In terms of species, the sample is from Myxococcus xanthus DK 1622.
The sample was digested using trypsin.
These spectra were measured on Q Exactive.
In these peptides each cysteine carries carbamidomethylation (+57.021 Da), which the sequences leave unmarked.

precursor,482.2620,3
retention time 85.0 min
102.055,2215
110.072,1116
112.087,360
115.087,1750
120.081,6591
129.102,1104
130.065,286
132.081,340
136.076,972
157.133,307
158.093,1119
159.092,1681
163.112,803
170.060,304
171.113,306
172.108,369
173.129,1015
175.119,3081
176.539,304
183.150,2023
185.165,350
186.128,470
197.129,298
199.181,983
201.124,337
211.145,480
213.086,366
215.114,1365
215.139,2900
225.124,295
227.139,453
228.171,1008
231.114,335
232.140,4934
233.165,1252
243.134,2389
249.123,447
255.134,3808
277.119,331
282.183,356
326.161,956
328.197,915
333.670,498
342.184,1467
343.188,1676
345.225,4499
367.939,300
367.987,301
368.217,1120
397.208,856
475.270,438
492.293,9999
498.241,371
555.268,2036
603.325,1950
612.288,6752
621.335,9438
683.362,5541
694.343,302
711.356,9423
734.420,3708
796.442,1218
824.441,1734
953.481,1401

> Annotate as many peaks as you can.
102.055 imm. E; 112.087 imm. R-NH3; 120.081 imm. F; 158.093 y1-NH3; 159.092 imm. W; 171.113 int(LG); 175.119 y1; 213.086 int(PD); 215.114 y2-NH3; 215.139 int(LE-CO); 225.124 int(LE-H2O); 232.140 y2; 243.134 int(LE); 249.123 int(EF-CO); 277.119 int(EF); 326.161 b2-NH3; 328.197 y3-NH3; 343.188 b2; 345.225 y3; 475.270 y4-NH3; 492.293 y4; 555.268 b4; 603.325 y5-H2O; 612.288 b5; 621.335 y5; 683.362 a6; 711.356 b6; 734.420 y6; 796.442 a7; 824.441 b7; 953.481 b8

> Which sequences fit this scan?
WRPDGVLEFLGR
Reliability: very high, 99%

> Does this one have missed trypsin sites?
Count: 0.

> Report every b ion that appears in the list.
b2, b4, b5, b6, b7 and b8.

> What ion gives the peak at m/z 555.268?
The peak at m/z 555.268 is b4: the first 4 residues (WRPD), charge 1+.